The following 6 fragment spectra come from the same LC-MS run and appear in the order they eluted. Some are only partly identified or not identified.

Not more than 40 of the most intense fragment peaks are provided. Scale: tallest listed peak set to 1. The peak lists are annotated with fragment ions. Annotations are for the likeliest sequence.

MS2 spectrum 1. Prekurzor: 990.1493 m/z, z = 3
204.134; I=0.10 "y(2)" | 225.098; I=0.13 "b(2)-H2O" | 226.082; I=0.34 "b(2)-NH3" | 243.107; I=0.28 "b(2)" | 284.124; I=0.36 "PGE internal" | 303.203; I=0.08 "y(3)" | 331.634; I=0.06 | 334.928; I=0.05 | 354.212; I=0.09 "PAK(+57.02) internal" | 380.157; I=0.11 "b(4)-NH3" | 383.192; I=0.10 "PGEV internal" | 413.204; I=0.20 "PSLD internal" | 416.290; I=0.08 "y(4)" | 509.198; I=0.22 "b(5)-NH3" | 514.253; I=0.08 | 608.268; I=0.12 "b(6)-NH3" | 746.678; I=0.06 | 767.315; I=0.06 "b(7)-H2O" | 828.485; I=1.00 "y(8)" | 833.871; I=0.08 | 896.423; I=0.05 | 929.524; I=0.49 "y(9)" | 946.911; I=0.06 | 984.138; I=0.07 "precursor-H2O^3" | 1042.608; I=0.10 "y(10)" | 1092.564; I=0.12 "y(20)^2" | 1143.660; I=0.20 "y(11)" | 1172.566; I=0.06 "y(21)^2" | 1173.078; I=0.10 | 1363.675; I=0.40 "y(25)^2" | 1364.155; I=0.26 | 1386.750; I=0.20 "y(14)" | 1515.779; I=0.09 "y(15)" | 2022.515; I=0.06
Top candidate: QNPGEVC(+57.02)PAK(+57.02)WEEGGETLTPSLDLVGK
Estimated confidence: speculative, 35%

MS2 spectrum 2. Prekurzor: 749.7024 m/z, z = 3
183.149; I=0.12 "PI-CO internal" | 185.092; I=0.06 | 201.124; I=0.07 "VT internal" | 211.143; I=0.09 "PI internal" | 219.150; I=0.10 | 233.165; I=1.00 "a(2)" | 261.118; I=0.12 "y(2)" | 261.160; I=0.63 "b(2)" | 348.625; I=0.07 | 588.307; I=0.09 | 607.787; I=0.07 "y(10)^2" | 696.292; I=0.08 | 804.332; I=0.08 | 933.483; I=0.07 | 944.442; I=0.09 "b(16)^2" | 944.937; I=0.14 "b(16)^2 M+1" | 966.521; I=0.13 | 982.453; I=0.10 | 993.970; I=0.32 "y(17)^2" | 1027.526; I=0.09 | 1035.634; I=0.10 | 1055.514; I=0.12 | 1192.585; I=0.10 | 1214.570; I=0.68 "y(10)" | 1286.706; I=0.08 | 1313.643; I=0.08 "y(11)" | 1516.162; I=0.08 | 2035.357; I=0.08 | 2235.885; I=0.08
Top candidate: IFVTTEGWVPIYEKDSVNQ and a sodium ion in place of a proton (+21.982 Da), position not fixed by the fragments
Estimated confidence: tentative, 40%

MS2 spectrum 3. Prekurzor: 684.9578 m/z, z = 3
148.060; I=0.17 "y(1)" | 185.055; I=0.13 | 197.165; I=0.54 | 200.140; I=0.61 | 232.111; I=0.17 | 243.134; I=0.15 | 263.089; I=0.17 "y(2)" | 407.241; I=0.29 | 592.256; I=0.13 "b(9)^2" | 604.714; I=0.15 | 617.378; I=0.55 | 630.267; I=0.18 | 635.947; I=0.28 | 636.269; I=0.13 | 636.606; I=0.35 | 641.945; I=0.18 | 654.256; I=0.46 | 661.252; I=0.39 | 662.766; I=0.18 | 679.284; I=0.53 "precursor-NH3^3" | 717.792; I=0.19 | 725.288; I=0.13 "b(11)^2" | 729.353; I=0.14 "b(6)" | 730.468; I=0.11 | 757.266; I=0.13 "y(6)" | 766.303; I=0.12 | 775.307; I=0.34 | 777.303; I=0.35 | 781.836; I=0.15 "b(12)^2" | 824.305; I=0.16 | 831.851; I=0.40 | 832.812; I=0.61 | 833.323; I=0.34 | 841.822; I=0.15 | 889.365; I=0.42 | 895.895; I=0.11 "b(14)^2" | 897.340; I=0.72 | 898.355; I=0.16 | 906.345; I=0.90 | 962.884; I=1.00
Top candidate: KIEENDQYYLDLLDDE and a calcium ion in place of two protons (+37.947 Da), position not fixed by the fragments
Estimated confidence: tentative, 40%

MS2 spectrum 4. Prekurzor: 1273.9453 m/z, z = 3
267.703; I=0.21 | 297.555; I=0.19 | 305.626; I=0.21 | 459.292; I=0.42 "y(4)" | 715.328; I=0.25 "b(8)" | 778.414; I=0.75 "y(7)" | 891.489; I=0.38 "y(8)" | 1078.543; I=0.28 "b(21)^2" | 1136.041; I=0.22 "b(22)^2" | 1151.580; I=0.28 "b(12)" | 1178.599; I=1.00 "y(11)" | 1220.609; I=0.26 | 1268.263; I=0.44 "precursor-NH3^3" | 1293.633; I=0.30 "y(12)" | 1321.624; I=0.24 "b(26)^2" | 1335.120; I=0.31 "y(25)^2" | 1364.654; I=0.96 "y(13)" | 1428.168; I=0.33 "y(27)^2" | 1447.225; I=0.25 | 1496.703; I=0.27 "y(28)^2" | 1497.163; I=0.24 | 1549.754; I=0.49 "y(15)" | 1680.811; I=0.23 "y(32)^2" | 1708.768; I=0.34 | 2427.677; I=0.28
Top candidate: EADGSIAALHSVN(+0.98)DLDVTKFADNAADTADIGFDAQLK
Estimated confidence: tentative, 55%

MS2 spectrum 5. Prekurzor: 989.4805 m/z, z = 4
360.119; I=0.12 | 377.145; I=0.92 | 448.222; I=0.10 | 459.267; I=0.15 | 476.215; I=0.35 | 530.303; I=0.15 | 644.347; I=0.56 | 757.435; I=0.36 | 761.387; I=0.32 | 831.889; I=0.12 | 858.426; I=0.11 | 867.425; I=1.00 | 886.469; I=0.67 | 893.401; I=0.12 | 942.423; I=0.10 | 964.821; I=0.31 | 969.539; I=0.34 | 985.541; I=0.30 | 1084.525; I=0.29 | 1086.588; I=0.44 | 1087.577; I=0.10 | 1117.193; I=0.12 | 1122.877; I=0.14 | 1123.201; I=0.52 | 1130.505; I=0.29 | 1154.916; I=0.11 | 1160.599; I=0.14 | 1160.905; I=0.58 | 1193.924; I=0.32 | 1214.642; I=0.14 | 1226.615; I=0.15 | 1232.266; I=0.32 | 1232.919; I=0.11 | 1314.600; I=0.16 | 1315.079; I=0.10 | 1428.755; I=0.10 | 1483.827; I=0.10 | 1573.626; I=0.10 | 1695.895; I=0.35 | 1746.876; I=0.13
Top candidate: no confident match

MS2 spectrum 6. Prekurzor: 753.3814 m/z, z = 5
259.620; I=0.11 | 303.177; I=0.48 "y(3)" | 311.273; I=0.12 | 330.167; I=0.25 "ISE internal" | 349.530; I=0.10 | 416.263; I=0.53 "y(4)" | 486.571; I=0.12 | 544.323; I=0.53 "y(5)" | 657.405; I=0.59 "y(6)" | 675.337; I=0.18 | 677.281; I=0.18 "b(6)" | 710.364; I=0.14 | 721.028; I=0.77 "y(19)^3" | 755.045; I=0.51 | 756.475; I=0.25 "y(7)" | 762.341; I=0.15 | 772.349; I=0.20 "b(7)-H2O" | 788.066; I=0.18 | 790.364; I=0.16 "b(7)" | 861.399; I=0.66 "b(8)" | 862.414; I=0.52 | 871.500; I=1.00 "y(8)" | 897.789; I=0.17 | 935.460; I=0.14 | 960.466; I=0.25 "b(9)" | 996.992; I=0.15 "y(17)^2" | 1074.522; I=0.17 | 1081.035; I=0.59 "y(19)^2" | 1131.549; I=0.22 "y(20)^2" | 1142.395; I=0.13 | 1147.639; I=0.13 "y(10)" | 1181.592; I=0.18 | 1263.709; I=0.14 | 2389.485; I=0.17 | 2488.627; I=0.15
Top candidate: VADEFDLAVISEIVTPAHIEEALDYIDVIQIGAR with a calcium ion in place of two protons (+37.947 Da) (unlocalised)
Estimated confidence: tentative, 40%

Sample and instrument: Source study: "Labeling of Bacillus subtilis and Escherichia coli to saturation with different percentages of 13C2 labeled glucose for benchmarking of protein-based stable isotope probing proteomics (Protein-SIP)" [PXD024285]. Organisms in this study: Escherichia coli and Bacillus subtilis subsp. subtilis 6051-HGW. Benchmark for protein-based stable isotope probing: Escherichia coli and Bacillus subtilis pure cultures were grown to saturation labeling with glucose in which 0 to 10% was replaced by single-carbon labeled 13C2 glucose (eight levels, triplicate cultures). Proteomes were measured to test algorithms estimating 13C content of peptides. Cell pellets lysed in SDS/DTT buffer at 95 °C, FASP tryptic digestion; 400-800 ng peptides on C18 precolumn and 50 cm PepMap C18 column, 140 min gradient, Q Exactive Plus, MS1 resolution 70,000, data-dependent MS/MS. Sample details: strain: ATCC 6051; material: cells; medium: Bacillus minimal medium with glucose; treatment: glucose-2-13C labeling; dose: 0% 13C2 glucose (natural abundance). Protease: trypsin. Measured on Q Exactive Plus (HCD).